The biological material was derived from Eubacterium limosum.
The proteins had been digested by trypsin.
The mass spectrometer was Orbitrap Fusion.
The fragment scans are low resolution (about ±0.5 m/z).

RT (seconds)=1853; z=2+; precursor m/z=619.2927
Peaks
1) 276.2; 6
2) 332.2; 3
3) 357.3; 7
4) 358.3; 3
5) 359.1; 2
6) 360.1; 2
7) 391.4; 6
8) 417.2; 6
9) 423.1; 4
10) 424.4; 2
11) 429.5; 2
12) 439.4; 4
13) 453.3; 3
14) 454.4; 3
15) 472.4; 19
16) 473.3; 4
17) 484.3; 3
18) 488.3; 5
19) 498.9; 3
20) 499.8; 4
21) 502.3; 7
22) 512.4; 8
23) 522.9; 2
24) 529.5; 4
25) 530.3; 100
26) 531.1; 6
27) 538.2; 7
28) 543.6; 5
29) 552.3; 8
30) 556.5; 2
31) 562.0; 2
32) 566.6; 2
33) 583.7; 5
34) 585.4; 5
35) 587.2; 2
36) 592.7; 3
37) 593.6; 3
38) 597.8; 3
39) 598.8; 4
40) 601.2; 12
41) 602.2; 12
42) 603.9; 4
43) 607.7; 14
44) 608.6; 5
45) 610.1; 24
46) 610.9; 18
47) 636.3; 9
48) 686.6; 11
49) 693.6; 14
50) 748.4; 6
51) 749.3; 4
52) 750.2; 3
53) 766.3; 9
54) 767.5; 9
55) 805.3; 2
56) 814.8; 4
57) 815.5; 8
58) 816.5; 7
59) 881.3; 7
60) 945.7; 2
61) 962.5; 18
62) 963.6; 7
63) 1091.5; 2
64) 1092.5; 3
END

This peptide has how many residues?
Residue count: 10.

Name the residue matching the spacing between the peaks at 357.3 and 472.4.
The residue matching the gap of 115.1 is aspartate (D), residue mass 115.0.

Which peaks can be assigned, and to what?
357.3 -> y3, 472.4 -> y4, 585.4 -> y5, 686.6 -> y6, 815.5 -> y7, 962.5 -> y8, 276.2 -> b2, 423.1 -> b3, 552.3 -> b4, 766.3 -> b6, 881.3 -> b7, 1091.5 -> b9, 748.4 -> b6-18, 610.1 -> prec-18^2, 473.3 -> y4+i, 963.6 -> y8+i

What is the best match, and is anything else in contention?
DC(+57.02)FETLDPLK (confidence 0.99)

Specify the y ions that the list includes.
y3, y4, y5, y6, y7 and y8.

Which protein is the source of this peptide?
TetR family transcriptional regulator (B2M23_12700, A0AAC9W352), residues 161 to 170.

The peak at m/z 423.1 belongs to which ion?
m/z 423.1 is b3: the first 3 residues (DCF), charge 1+.

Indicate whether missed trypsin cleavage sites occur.
Zero.